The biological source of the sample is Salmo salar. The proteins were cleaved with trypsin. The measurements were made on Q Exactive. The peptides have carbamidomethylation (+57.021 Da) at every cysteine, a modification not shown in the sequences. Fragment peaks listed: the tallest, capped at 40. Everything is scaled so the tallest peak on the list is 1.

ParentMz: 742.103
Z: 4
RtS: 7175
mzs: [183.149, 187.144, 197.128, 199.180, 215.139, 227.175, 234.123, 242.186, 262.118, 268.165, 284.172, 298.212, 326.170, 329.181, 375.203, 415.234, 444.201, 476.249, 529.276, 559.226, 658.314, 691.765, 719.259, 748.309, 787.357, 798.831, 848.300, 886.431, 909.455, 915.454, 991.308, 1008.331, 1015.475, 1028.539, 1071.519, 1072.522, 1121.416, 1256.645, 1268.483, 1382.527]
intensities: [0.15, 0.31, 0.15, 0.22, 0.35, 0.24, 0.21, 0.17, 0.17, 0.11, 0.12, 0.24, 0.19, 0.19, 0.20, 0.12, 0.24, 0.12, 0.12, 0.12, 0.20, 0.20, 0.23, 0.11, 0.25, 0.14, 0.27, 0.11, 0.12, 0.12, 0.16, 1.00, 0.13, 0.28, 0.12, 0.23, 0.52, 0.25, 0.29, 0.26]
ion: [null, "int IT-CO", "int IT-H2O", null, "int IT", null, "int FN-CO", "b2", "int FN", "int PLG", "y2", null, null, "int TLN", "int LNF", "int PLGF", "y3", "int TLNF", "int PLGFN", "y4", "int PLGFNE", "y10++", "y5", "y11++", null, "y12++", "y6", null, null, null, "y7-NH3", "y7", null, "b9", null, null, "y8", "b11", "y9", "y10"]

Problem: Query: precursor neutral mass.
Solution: The m/z less the proton mass (1.00728), all multiplied by 4, is 2964.383 Da.

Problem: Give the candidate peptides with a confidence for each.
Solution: IKPLGFNEEVEITLNFICECDCHK, 0.99

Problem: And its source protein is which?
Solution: Integrin beta (LOC106583976, A0ABM3DH16), residues 445 to 468 (other genes whose proteins hold it: 1).

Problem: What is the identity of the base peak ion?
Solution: The m/z 1008.331 peak is y7, meaning the last 7 residues (CECDCHK), charge 1+.